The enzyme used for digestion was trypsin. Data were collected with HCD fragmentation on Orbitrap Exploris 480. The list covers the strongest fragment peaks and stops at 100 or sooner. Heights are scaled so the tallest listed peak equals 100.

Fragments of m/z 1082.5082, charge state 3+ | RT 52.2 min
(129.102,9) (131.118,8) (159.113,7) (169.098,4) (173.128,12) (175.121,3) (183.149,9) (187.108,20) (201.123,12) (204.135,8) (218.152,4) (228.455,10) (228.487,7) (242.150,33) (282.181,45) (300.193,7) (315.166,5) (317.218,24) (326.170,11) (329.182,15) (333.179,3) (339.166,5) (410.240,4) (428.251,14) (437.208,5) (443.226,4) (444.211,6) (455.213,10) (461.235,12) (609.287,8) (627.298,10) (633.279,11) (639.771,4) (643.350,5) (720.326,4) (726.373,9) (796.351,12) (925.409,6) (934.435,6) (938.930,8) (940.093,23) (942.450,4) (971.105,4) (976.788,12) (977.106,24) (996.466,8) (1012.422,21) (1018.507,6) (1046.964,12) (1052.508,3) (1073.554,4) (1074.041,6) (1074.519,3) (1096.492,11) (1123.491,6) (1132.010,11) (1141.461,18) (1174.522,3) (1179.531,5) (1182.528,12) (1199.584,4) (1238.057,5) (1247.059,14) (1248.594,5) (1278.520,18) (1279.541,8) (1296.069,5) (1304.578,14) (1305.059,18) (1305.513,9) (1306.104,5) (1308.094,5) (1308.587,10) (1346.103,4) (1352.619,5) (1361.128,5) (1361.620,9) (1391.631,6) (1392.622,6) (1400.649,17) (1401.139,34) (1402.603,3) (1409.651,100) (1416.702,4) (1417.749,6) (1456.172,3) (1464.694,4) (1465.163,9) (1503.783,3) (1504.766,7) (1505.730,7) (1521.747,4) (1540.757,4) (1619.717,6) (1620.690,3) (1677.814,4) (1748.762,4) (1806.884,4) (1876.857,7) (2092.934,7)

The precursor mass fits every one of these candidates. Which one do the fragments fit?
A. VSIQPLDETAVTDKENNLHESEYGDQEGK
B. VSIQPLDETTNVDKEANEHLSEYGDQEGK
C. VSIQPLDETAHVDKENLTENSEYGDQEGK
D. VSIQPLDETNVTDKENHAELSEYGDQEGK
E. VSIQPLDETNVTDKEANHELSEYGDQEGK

Pick A, VSIQPLDETAVTDKENNLHESEYGDQEGK. Matching the b and y ions to the spectrum gives 26 for A, 17 for B, 16 for C, 16 for D and 17 for E.

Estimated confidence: very high, 99%
Interpreted peaks:
y25^2+ 1409.651
b3-H2O 282.181
y25-NH3^2+ 1401.139
internal-IQ 242.150
y9 1012.422
b2 187.108
y10 1141.461
y11 1278.520
y25-H2O^2+ 1400.649
internal-SIQ 329.182
y22^2+ 1247.059
y23^2+ 1304.578
b4 428.251
y21^2+ 1182.528
internal-SI 201.123
internal-SI-CO 173.128
y18^2+ 1046.964
y7 796.351
y4 461.235
y6 633.279
y20^2+ 1132.010
internal-PLD 326.170
y19^2+ 1096.492
internal-PLDETA 627.298
internal-PLDE 455.213
y24^2+ M+1 1361.620
y26-NH3^2+ 1465.163
y1-H2O 129.102
y16^2+ 938.930
y2 204.135
y16 1876.857
b3 300.193
a2 159.113
y18 2092.934
y14 1619.717
y12 1391.631
y4-NH3 444.211
y20-NH3^2+ 1123.491
y23-NH3^2+ 1296.069
y24^2+ 1361.128
y22-H2O^2+ 1238.057
y24-NH3^2+ 1352.619
y3-H2O 315.166
y15 1748.762
y4-H2O 443.226
b4-H2O 410.240
y11^2+ 639.771
b2-H2O 169.098
y3 333.179